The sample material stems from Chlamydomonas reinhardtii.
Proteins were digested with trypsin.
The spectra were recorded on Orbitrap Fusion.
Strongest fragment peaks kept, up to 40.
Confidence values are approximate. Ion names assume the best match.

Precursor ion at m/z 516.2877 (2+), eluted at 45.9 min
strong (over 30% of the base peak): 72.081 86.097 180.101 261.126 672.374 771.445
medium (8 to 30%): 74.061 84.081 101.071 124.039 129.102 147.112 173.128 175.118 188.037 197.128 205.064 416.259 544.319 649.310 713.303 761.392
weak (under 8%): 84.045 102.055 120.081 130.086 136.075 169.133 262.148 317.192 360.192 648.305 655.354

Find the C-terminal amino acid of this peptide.
R = arginine.

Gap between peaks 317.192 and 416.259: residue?
Peak-to-peak difference 99.067; matches valine (V), residue mass 99.068.

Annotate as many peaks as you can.
175.118 is y1 +R; 317.192 is y3 +AA; 416.259 is y4 +V; 544.319 is y5 +Q; 672.374 is y6 +Q; 771.445 is y7 +V; 261.126 is b2 +LM(+15.99); 360.192 is b3 +V; 655.354 is y6-NH3; 197.128 is b2-CH4SO; 72.081 is V immonium; 84.045 is Q-NH3 immonium; 86.097 is L/I immonium; 101.071 is Q immonium

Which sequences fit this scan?
LM(+15.99)VQQVAAR (almost certain)